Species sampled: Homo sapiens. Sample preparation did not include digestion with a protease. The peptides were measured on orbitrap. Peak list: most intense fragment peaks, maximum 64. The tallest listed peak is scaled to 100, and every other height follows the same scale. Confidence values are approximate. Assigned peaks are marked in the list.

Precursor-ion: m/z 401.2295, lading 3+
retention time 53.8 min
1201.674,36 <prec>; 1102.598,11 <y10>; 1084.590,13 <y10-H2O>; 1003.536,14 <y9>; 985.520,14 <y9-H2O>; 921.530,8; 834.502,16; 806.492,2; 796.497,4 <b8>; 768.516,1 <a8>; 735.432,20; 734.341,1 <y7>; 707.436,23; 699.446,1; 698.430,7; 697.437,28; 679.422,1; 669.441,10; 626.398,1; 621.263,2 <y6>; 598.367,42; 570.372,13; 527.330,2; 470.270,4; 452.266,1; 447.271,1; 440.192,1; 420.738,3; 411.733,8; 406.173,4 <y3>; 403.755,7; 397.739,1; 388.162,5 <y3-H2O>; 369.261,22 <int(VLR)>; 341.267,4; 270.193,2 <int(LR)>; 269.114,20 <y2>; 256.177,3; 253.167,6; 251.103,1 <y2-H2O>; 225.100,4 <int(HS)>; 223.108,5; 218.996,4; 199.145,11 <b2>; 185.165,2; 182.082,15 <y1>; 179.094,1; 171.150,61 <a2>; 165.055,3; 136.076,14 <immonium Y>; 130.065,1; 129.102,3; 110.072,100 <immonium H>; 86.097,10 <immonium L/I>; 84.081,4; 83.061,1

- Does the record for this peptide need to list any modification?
  The answer is no.

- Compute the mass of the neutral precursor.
  1200.667 Da, where the mass equals 3 times (m/z − 1.00728).

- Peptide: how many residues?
  A total of 11 residues.

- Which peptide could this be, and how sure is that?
  VVLRIGSAHSY
Conf.: 0.99

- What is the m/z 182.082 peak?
  m/z: 182.082 | Ion: y1 | Description: the last residue (Y), charge 1+

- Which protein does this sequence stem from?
  Beta-glucuronidase (GUSB, P08236), residues 119 to 129.

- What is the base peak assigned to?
  The annotation at m/z 110.072 is immonium H, which stands for the immonium ion of histidine.